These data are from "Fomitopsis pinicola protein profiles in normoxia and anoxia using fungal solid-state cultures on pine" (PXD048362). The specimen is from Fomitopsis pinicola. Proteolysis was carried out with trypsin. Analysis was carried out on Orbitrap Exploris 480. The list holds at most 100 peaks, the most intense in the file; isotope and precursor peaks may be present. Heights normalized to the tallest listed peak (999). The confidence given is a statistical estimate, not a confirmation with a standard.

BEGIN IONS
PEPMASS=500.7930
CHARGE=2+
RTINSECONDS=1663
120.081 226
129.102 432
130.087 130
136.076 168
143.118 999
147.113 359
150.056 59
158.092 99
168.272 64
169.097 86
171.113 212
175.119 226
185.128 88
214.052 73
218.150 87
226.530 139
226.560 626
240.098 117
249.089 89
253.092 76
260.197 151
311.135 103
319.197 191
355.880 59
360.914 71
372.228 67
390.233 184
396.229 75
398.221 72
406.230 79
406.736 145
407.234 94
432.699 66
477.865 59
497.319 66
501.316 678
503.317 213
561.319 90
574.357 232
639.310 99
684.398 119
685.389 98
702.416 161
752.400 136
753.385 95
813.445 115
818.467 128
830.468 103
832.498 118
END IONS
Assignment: GLQQAIATAK, probability 0.99
Modifications: none
Theoretical neutral mass: 999.5713 Da
Mass error: +0.2 ppm
Backbone bonds with an ion: 8 of 9
Protein: Transcription factor (FOMPIDRAFT_1038218, S8DUM3)
Protein positions: 877-886
Measured neutral mass: 999.571 Da
Marked peaks:
129.102 y1-H2O
130.087 y1-NH3
143.118 a2
147.113 y1
171.113 b2
185.128 int(AI)
218.150 y2
319.197 y3
372.228 y4-H2O
390.233 y4
406.736 y8-H2O(2+)
407.234 y8-H2O(2+)+i
503.317 y5
574.357 y6
684.398 y7-H2O
685.389 y7-NH3
702.416 y7
813.445 y8-NH3
830.468 y8